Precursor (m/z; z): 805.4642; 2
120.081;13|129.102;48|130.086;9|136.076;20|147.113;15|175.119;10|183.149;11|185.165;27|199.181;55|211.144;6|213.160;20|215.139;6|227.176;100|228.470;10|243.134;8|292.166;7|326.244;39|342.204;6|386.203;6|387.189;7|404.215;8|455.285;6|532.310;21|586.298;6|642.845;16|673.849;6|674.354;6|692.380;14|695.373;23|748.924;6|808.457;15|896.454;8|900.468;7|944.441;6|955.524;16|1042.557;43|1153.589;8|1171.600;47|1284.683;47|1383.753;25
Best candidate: LLVLESFLYKQEK
Match probability: 99%
Competing matches: nothing close
PTMs: none
Elemental formula: C77H124N16O21
Precursor mass error: +0.7 ppm
Protein match: FLYWCH-type zinc finger-containing protein 1 (FLYWCH1, Q4VC44)
Position in protein: 125-137
Organism: Homo sapiens
Order taken from the database: Q11-E12
Assigned peaks: Imm-F (120.081) | y1-H2O (129.102) | y1-NH3 (130.086) | Imm-Y (136.076) | y1 (147.113) | int LV-CO (185.165) | a2 (199.181) | int LV (213.160) | int LE-CO (215.139) | b2 (227.176) | int LE (243.134) | int YK (292.166) | b3 (326.244) | int VLE (342.204) | y3-H2O (386.203) | y3-NH3 (387.189) | y3 (404.215) | int LVLE (455.285) | y4 (532.310) | y9^2 (586.298) | y10^2 (642.845) | y11^2 (692.380) | y5 (695.373) | y12^2 (748.924) | y6 (808.457) | y7 (955.524) | y8 (1042.557) | y9-H2O (1153.589) | y9 (1171.600) | y10 (1284.683) | y11 (1383.753)

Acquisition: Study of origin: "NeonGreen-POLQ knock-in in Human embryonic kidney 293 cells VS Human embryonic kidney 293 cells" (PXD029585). The sample is from Homo sapiens. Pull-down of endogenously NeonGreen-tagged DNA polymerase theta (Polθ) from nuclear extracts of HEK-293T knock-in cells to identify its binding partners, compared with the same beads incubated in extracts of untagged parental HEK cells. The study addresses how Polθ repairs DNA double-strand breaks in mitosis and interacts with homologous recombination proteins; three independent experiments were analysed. The sample: strain: HEK-293T; material: nuclear extract; extract: mNeonGreen-Trap immunoprecipitation. The protease here was trypsin. Spectra were acquired by HCD fragmentation; the instrument was Orbitrap Exploris 480.